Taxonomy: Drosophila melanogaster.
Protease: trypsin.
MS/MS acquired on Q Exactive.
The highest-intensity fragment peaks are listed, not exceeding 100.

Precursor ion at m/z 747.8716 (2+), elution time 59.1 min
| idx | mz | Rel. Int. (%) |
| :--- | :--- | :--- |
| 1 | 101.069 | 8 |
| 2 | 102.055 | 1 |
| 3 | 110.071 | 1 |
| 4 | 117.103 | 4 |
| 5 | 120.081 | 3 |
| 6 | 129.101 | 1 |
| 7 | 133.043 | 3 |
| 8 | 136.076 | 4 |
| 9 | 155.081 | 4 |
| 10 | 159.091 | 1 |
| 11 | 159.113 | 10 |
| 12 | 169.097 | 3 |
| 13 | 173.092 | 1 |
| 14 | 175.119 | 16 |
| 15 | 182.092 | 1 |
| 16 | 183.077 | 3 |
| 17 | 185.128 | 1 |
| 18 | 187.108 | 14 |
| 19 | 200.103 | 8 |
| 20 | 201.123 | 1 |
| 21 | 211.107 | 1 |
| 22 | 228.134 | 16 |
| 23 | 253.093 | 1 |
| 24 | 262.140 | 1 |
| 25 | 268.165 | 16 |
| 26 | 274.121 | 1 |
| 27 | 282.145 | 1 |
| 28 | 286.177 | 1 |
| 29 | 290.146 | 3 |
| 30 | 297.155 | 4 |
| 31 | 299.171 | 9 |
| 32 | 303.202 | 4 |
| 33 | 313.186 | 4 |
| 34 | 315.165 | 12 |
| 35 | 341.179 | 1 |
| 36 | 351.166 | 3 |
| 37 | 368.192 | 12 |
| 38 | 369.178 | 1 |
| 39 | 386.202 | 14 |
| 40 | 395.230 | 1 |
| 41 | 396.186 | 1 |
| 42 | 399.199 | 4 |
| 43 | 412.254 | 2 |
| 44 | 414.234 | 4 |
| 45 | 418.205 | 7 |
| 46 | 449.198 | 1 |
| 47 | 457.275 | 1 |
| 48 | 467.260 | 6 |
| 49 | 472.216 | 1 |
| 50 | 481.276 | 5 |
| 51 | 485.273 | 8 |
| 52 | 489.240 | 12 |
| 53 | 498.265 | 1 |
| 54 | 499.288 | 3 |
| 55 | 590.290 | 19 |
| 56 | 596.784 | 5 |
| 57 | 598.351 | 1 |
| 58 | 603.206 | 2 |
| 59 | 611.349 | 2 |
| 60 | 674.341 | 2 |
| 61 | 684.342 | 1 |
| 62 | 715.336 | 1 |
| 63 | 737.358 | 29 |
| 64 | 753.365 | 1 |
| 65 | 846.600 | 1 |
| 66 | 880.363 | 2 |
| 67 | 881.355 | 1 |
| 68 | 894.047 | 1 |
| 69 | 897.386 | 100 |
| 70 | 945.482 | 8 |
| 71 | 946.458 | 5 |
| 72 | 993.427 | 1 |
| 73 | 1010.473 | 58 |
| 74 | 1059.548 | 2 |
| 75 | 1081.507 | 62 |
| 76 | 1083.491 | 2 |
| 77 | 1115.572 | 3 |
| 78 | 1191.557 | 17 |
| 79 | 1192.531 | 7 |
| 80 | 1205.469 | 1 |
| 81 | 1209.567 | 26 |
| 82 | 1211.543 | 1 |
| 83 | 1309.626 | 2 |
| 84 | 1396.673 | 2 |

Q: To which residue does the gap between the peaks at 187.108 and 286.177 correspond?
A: The separation is 99.069, consistent with valine (V) at residue mass 99.068.

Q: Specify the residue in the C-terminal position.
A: Residue: arginine (R).

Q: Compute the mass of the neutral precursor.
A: 1493.729 Da; that is (m/z − 1.00728) times 2.

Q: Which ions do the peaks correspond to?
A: 120.081 imm F | 133.043 imm C(cam) | 155.081 internal TA-H2O | 159.113 a2 | 169.097 b2-H2O | 173.092 internal TA | 175.119 y1 | 185.128 internal AI | 187.108 b2 | 200.103 internal QA | 228.134 internal VQ | 268.165 b3-H2O | 274.121 internal IC(cam) | 286.177 b3 | 290.146 y2 | 297.155 internal SVQ-H2O | 299.171 internal VQA | 313.186 internal QAI | 315.165 internal SVQ | 369.178 y6++ | 386.202 internal SVQA | 412.254 internal VQAI | 414.234 b4 | 418.205 y3 | 449.198 y7++ | 457.275 a5 | 467.260 b5-H2O | 472.216 y4-NH3 | 485.273 b5 | 489.240 y4 | 590.290 y5 | 598.351 b6 | 737.358 y6 | 880.363 y7-NH3 | 897.386 y7 | 1010.473 y8 | 1081.507 y9 | 1191.557 y10-H2O | 1192.531 y10-NH3 | 1209.567 y10

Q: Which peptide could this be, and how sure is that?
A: VSVQAIC(cam)FTAQDR
Posterior probability: 0.99
Looks chimeric with: EAESM(ox)GLC(cam)TQGLGGGYLVHDK, 3+, precursor 746.68. Ions: 262.140 y2 | 399.199 y3 | 498.265 y4 | 611.349 y5 | 945.482 y9